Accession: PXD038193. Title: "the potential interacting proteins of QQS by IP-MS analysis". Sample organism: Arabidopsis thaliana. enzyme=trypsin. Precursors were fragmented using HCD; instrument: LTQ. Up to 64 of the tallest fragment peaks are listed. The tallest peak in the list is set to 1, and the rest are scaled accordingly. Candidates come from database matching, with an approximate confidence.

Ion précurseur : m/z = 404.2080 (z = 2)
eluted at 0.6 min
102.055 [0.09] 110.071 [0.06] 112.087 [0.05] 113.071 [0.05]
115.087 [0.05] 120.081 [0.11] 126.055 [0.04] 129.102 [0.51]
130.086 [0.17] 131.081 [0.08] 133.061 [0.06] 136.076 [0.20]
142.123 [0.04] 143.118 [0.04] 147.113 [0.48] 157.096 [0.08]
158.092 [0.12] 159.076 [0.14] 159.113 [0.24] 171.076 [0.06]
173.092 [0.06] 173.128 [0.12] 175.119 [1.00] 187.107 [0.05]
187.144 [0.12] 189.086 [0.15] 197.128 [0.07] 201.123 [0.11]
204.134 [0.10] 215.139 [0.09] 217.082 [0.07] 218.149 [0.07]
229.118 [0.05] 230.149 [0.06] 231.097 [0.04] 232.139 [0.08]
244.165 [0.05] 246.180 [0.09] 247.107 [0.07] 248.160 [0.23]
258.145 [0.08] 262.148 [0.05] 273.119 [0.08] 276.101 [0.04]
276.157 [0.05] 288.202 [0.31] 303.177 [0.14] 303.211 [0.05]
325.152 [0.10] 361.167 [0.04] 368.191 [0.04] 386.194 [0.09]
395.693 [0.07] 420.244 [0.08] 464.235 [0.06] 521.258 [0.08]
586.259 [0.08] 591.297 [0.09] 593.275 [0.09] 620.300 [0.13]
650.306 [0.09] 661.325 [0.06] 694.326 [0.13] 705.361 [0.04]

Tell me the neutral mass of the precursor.
806.401 Da, calculated as (m/z − 1.00728) × 2.

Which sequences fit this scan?
  LTETDTK	very strong, 98%

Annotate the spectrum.
102.055 immonium E, 129.102 y1-H2O, 130.086 y1-NH3, 147.113 y1, 187.144 a2, 197.128 b2-H2O, 215.139 b2, 230.149 y2-H2O, 248.160 y2, 395.693 prec-NH3++, 464.235 y4, 593.275 y5, 694.326 y6